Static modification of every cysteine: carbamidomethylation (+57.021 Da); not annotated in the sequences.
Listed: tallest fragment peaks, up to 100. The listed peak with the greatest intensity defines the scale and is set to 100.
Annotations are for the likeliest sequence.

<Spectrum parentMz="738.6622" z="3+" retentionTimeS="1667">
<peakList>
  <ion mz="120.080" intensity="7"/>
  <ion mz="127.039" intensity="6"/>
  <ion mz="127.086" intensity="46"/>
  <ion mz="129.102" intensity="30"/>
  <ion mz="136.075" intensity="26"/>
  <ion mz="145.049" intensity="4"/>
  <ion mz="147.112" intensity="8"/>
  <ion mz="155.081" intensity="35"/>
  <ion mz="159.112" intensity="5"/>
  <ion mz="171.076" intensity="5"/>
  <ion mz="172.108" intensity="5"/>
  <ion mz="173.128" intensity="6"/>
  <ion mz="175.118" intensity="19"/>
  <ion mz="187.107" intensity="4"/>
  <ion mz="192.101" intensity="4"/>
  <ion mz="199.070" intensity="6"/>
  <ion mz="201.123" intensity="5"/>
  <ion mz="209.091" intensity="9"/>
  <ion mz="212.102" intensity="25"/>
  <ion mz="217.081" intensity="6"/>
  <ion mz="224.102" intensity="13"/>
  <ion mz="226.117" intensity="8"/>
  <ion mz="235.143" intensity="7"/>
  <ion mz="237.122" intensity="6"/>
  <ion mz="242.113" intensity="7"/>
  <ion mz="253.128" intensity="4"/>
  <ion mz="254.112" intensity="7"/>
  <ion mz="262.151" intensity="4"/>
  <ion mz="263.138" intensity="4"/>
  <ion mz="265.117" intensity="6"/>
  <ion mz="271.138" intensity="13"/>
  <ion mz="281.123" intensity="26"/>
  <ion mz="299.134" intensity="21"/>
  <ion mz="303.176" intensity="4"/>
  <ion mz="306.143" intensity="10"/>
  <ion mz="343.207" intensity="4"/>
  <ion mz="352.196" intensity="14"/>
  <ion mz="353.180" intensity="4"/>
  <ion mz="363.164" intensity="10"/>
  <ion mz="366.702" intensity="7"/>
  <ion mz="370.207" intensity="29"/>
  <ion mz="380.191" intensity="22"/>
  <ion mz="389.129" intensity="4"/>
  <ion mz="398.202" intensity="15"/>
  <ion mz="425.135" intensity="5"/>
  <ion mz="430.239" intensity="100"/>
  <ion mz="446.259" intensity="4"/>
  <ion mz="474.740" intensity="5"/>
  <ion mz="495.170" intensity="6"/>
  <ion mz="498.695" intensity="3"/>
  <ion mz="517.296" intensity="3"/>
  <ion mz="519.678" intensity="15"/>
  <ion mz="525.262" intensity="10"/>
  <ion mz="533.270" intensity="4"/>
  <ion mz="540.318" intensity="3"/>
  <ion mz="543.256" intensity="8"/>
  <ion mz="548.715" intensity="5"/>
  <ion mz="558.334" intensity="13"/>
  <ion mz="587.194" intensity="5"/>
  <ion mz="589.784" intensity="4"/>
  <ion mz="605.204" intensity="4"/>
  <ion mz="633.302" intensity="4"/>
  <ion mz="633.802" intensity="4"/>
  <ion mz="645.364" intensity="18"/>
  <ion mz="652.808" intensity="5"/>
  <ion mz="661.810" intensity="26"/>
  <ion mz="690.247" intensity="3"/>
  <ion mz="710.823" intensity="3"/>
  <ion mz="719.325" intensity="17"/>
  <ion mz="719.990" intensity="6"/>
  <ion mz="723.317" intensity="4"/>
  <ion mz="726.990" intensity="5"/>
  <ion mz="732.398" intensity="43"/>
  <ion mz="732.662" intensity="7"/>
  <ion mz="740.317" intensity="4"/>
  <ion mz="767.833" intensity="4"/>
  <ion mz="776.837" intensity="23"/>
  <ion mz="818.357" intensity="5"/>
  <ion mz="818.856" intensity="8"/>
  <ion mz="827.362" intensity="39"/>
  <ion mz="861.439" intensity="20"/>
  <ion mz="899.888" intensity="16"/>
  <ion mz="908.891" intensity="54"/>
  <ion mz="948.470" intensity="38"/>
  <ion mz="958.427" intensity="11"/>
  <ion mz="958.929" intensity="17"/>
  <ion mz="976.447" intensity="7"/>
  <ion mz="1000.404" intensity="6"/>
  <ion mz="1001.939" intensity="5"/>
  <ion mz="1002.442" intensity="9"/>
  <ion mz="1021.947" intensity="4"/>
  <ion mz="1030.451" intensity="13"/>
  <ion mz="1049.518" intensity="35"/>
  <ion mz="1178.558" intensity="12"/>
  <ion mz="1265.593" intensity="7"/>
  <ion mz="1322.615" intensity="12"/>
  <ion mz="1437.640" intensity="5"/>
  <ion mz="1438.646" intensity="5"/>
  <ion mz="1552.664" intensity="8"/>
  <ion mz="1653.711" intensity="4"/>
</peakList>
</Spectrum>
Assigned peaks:
a2: 127.09
immonium Y: 136.08
b2: 155.08
int SV-CO: 159.11
y1: 175.12
int SV: 187.11
int TD-H2O: 199.07
b3: 212.10
int TD: 217.08
int PGS-H2O: 224.10
int VY-CO: 235.14
int YT-CO: 237.12
int PGS: 242.11
y2: 262.15
int VY: 263.14
int YT: 265.12
a4: 271.14
b4-H2O: 281.12
b4: 299.13
y7^2: 366.70
a5: 370.21
b5-H2O: 380.19
int TDDG: 389.13
b5: 398.20
y4: 430.24
y9^2: 474.74
int YTDD: 495.17
y10^2: 525.26
y5-H2O: 540.32
b6-H2O: 543.26
y5: 558.33
y11^2: 589.78
y12^2: 633.30
y12^2 isotope: 633.80
y6: 645.36
y13-H2O^2: 652.81
y13^2: 661.81
y14^2: 719.33
y7: 732.40
prec-H2O^3: 732.66
y15-H2O^2: 767.83
y15^2: 776.84
y16-H2O^2: 818.36
y16-H2O^2 isotope: 818.86
y16^2: 827.36
y8: 861.44
y17-H2O^2: 899.89
y17^2: 908.89
y9: 948.47
y18^2: 958.43
y18^2 isotope: 958.93
y19^2: 1001.94
y19^2 isotope: 1002.44
y20-NH3^2: 1021.95
y20^2: 1030.45
y10: 1049.52
y11: 1178.56
y12: 1265.59
y13: 1322.62
y14: 1437.64
y14 isotope: 1438.65
y15: 1552.66
y16: 1653.71
Top candidate: GPGSVYTDDGSETSESSKPASR [near certain]
Modified residues: none | Monoisotopic mass: 2212.9720 Da | Precursor error: -3.3 ppm | Cleavages seen: 19 of 21 | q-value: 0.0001 | Protein's organism: Mus musculus | Neutral mass: 2212.965 Da | Order not shown by the fragments: G1-P2, P19-A20

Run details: The analysed material came from Mus musculus. Conditions of this sample: strain: C57BL/6J; material: quadriceps muscle; extract: multiplexed kinase inhibitor bead enrichment. The peptides come from proteins digested with trypsin. Acquired on Q Exactive HF with HCD.